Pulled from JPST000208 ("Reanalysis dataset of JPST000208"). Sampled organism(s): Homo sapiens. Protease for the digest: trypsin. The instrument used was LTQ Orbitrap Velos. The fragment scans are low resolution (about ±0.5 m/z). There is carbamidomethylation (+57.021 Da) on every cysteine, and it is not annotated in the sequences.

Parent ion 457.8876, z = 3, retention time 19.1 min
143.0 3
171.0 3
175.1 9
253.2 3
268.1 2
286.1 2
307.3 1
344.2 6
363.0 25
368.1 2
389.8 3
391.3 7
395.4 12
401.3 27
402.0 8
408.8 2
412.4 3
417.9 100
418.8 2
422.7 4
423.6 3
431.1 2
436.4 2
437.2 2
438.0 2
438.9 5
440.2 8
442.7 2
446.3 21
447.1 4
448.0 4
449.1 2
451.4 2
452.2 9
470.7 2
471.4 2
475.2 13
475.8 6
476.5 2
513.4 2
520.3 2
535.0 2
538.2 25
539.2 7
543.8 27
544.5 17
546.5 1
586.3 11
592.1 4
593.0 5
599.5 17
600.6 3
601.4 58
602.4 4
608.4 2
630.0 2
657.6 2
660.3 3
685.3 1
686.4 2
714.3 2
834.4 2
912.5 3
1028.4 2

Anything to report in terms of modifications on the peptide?
The answer is no.

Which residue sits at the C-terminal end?
R (arginine).

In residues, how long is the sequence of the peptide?
Peptide length = 12 residues.

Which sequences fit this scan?
#1 GLDHDFGPSRDR (99%)

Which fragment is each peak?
{"175.1": "y1", "446.3": "y3", "344.2": "y6(2+)", "834.4": "y7", "417.9": "y7(2+)", "475.2": "y8(2+)", "543.8": "y9(2+)", "601.4": "y10(2+)", "401.3": "y10(3+)", "171.0": "b2", "538.2": "b5", "685.3": "b6", "599.5": "b11(2+)", "268.1": "b3-H2O", "143.0": "a2", "363.0": "y9(3+) or b7-H2O(2+)", "452.2": "prec-H2O(3+)", "539.2": "b5+i"}

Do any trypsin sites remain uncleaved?
Missed after R10; count 1.

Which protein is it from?
Tight junction protein 2 (TJP2, Q9UDY2), residues 224 to 235.

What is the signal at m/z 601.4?
The peak at m/z 601.4 is y10(2+): the last 10 residues (DHDFGPSRDR), charge 2+.